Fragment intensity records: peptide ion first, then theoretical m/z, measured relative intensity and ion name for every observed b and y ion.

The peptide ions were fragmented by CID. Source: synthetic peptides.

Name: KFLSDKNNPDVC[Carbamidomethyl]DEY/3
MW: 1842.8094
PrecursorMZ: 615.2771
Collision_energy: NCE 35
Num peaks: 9
182.0812 3 y1
474.2509 4 b8++
580.2908 1 b10++
586.1813 3 y4
629.8250 13 b11++
709.8403 11 b12++
767.3538 7 b13++
831.8751 100 b14++
833.4516 15 b7

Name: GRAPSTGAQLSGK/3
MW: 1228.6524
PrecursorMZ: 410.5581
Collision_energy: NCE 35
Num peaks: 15
204.1343 9 y2
285.1670 9 b3
291.1663 18 y3
314.1641 18 b7++
330.6874 36 y7++
349.6826 55 b8++
381.2112 18 y8++
404.2504 100 y4
469.2518 9 b5
470.2540 45 b10++
513.7700 64 b11++
532.3090 36 y5
570.2994 18 b6
603.3461 9 y6
660.3675 18 y7

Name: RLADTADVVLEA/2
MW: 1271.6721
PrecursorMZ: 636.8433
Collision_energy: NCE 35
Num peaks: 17
219.0975 5 y2
314.6743 2 b6++
332.1816 12 y3
421.7220 3 b8++
431.2500 7 y4
456.2565 2 b4
471.2562 22 b9++
527.7982 57 b10++
530.3184 2 y5
557.3042 4 b5
592.3195 100 b11++
628.3413 4 b6
716.3825 1 y7
743.3682 4 b7
842.4366 25 b8
941.5051 53 b9
1054.5891 39 b10

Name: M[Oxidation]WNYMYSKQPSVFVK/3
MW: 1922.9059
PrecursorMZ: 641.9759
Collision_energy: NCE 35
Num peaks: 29
334.1220 16 b2
338.7050 7 y6++
393.2496 14 y3
402.7343 5 y7++
448.1649 9 b3
466.7818 9 y8++
492.3181 7 y4
510.2979 20 y9++
579.3501 14 y5
591.8295 27 y10++
611.2283 20 b4
624.7625 100 b9++
657.3497 23 y11++
673.2888 5 b10++
676.4028 93 y6
716.8049 5 b11++
738.8814 45 y12++
742.2687 9 b5
766.3391 2 b12++
795.9029 75 y13++
804.4614 27 y7
839.8733 7 b13++
888.9425 23 y14++
889.4075 30 b14++
905.3320 11 b6
932.5564 2 y8
992.3641 5 b7
1019.5884 5 y9
1120.4591 7 b8

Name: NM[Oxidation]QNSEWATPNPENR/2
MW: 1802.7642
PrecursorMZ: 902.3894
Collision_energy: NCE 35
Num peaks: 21
289.1619 3 y2
390.1442 1 b3
504.1871 2 b4
515.2573 25 y4
591.2191 2 b5
629.3002 3 y5
720.2617 8 b6
726.3529 100 y6
771.8502 2 y13++
827.4006 59 y7
845.3679 2 y14++
977.3782 20 b8
1078.4258 27 b9
1084.5171 24 y9
1213.5596 7 y10
1289.5215 15 b11
1300.5917 7 y11
1414.6345 4 y12
1515.6169 2 b13
1542.6931 5 y13
1629.6598 3 b14

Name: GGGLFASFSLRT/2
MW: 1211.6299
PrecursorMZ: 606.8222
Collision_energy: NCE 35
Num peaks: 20
276.1666 5 y2
285.1557 5 b4
389.2507 6 y3
432.2242 9 b5
464.7480 2 y8++
476.2827 15 y4
503.2613 19 b6
521.2900 2 y9++
547.2931 100 b11++
549.8007 6 y10++
578.3115 5 y11++
590.2933 8 b7
623.3511 12 y5
710.3832 26 y6
737.3617 5 b8
781.4203 28 y7
824.3937 4 b9
928.4887 24 y8
937.4778 5 b10
1093.5789 2 b11

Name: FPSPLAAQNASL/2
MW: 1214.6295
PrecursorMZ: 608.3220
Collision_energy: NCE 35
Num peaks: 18
219.1339 9 y2
245.1284 4 b2
332.1605 4 b3
404.2140 5 y4
429.2133 2 b4
532.2725 20 y5
542.2973 100 b5
613.3344 2 b6
674.3468 9 y7
684.3715 23 b7
787.4308 1 y8
812.4301 10 b8
884.4836 3 y9
926.4730 4 b9
971.5156 5 y10
997.5101 23 b10
1068.5684 2 y11
1084.5422 11 b11